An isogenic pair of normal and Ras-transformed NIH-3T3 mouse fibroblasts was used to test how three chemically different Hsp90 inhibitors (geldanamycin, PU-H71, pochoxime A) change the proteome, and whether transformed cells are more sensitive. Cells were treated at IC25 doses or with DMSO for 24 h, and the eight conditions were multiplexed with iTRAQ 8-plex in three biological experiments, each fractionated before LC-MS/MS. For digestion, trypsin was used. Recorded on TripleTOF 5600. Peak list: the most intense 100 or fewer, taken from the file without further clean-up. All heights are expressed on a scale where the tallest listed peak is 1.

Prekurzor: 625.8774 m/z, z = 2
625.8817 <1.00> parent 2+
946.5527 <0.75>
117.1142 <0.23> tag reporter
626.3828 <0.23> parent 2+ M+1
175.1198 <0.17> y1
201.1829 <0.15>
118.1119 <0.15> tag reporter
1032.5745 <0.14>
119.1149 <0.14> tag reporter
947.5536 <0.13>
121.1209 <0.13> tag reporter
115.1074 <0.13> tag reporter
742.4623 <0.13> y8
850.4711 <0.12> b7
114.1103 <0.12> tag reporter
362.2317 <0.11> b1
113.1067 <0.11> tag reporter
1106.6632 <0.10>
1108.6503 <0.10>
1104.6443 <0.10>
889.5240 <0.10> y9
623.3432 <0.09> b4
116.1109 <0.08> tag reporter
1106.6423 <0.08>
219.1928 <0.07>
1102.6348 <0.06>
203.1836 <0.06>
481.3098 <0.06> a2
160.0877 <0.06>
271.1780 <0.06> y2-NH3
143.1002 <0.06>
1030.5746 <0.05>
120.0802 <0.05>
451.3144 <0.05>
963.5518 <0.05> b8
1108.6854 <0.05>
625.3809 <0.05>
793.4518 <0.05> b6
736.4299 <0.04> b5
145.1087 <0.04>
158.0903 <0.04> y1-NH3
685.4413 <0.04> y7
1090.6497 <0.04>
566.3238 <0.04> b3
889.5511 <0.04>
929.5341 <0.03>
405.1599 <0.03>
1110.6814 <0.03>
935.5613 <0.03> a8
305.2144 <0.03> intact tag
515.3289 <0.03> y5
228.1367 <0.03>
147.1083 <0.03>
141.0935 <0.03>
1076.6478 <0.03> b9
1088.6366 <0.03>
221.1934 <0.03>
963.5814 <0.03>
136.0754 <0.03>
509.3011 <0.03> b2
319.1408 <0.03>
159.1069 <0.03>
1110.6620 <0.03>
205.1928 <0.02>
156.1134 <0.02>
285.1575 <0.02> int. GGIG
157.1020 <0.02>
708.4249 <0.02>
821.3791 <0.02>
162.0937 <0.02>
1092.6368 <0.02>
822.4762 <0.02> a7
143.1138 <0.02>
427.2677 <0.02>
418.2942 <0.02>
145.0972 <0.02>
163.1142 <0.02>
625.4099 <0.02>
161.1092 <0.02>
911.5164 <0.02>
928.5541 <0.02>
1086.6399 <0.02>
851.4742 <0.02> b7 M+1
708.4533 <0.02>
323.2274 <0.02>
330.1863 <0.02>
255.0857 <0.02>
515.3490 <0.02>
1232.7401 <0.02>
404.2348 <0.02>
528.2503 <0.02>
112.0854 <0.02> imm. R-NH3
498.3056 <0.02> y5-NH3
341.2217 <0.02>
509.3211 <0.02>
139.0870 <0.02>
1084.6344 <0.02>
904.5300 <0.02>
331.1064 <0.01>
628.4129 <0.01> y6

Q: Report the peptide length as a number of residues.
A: 10 residues in total.

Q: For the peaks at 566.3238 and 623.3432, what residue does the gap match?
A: The gap comes to 57.0194. The residue that fits is glycine (G), residue mass 57.0215.

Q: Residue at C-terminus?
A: R = arginine.

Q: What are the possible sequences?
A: (itraq8)-GFGGIGGILR
Probability: 0.99
Competing matches: none